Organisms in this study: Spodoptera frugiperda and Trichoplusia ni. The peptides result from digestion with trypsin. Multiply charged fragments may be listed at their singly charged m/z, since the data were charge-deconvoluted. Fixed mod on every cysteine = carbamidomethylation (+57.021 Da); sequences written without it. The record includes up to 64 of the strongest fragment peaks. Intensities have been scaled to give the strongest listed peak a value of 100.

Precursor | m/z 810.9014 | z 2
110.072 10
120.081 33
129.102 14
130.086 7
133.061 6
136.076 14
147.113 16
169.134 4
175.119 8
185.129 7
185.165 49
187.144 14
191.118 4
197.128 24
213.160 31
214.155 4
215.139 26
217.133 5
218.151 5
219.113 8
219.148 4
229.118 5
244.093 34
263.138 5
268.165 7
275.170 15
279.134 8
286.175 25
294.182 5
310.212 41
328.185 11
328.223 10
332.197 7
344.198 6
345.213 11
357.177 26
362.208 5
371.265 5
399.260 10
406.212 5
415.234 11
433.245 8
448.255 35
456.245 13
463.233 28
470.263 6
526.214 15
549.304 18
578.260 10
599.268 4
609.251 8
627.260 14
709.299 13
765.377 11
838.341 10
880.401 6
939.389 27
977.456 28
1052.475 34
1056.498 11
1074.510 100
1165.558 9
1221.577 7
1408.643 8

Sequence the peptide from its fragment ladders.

At charge 2+, a precursor m/z of 810.9014 gives a neutral mass of 1619.788 Da.

y ions read from the C-terminal end; the starting point is water plus a proton (19.018):
y1 147.113: +128.095 = K
y2 218.151: +71.038 = A
y3 275.170: +57.019 = G
y4 406.212: +131.042 = M
y5 463.233: +57.021 = G
y6 578.260: +115.027 = D
y7 709.299: +131.039 = M
y8 838.341: +129.042 = E
y9 939.389: +101.048 = T
y10 1052.475: +113.086 = L/I
y11 1165.558: +113.083 = L/I
y13 1408.643: +243.085 = a gap that fits D + Q, or E + N, or G + W (order open)
Beyond the last y ion, up to the whole peptide (MH+): 212.15 = a gap that fits L/I + V (order open)

Take a proton (1.007) as the start and read the b series from the N-terminus:
b2 213.160: +212.153 = a gap that fits L/I + V (order open)
b3 328.185: +115.025 = a gap consistent with D
b4 456.245: +128.060 = Q

Partial sequence: (212.153 Da)(115.025 Da)QLLTEMDGMGAK. I and L are not distinguished.

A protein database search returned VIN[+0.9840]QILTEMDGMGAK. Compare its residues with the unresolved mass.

The gap of 212.153 is VI, calculated 212.152.
The gap of 115.025 is N[+0.9840], calculated 115.027.
The peptide's calculated mass is 1619.790 Da.

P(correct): 99%
Interpreted peaks: y1-H2O+ 129.102; y1-NH3+ 130.086; y1+ 147.113; a2+ 185.165; b2+ 213.160; y2+ 218.151; y3+ 275.170; ILT-H2O internal 310.212; b3+ 328.185; ILT internal 328.223; IN[+0.9840]Q internal 357.177; y4+ 406.212; b4+ 456.245; y5+ 463.233; IN[+0.9840]QI internal 470.263; y6+ 578.260; y7+ 709.299; y8+ 838.341; y9+ 939.389; y10+ 1052.475; y11+ 1165.558; y13+ 1408.643